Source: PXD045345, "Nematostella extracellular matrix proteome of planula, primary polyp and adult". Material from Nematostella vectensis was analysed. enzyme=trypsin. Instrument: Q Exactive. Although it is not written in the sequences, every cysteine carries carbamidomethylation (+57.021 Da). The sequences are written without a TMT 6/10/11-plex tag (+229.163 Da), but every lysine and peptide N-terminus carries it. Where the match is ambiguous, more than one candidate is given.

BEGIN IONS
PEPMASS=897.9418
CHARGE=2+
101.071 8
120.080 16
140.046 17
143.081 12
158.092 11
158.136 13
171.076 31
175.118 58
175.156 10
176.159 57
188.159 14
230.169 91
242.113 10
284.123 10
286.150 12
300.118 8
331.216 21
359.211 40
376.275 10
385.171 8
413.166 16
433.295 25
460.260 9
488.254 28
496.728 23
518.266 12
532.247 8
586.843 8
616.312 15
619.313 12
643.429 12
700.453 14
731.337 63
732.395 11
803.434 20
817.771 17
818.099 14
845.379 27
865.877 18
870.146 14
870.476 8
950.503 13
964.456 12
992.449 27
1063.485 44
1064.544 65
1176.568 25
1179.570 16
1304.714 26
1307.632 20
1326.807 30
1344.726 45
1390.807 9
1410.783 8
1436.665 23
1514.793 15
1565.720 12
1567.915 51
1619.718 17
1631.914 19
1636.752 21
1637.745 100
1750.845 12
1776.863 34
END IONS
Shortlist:
1. EEQDNFALTSQQR 0.99
Formula: C72[13C]4H120N21[15N]O28
Error: -3.1 ppm
Explained intensity: 47%
Backbone bonds with an ion: 10 of 12
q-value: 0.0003
Measured neutral mass: 1793.869 Da
Fragment annotation: 230.169 = tag ion | 1064.544 = y9 | 731.337 = b4 | 175.118 = y1 | 1063.485 = b7 | 359.211 = b1 | 488.254 = b2 | 992.449 = b6 | 845.379 = b5 | 1176.568 = b8 | 1436.665 = y12 | 331.216 = a1 | 1307.632 = y11 | 803.434 = y7 | 120.080 = imm. F | 1179.570 = y10 | 616.312 = b3 | 950.503 = y8 | 619.313 = y5 | 286.150 = y2-NH3 | 518.266 = y4 | 964.456 = a6 | 158.092 = y1-NH3 | 732.395 = y6 | 460.260 = a2 | 101.071 = imm. Q